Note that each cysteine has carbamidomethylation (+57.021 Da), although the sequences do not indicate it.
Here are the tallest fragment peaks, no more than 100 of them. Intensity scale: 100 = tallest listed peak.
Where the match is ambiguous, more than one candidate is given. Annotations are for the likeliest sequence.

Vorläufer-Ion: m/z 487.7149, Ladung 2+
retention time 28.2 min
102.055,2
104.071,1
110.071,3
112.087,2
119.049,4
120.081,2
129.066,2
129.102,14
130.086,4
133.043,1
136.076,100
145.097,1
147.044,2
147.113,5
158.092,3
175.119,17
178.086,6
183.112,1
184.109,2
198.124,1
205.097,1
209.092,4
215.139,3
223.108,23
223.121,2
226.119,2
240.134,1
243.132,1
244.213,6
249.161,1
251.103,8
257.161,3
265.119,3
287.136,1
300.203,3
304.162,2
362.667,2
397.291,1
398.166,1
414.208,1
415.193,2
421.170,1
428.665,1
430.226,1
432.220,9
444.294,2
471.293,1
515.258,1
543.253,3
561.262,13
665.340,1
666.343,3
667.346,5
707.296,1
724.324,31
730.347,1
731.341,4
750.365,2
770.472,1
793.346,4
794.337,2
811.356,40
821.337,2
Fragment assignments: immonium E at 102.055, immonium R-17 at 112.087, immonium Y at 136.076, y1-17 at 158.092, y1 at 175.119, a2 at 223.108, b2 at 251.103, y2-17 at 287.136, y2 at 304.162, y5^2 at 362.667, y3-18 at 414.208, y3-17 at 415.193, internal YEQ at 421.170, y3 at 432.220, y4-18 at 543.253, y4 at 561.262, y5-17 at 707.296, y5 at 724.324, y6-18 at 793.346, y6-17 at 794.337, y6 at 811.356
Top candidate: YSYEQER
Match confidence: 99%
Mods: none; Chemical formula: C42H59N11O16; Intensity explained: 71%; Backbone bonds with an ion: 6 of 6; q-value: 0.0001; Organism: Entamoeba histolytica; Neutral mass: 973.415 Da; Order not shown by the fragments: none

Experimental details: The biological material was derived from Entamoeba histolytica HM-1:IMSS. Experimental condition: strain: HM-1:IMSS; material: trophozoites; genotype: HA-EhRacM overexpression; treatment: DSP crosslinking; medium: BIS medium; extract: anti-HA co-immunoprecipitation eluate. Protease: trypsin. Recorded on Orbitrap Fusion Lumos.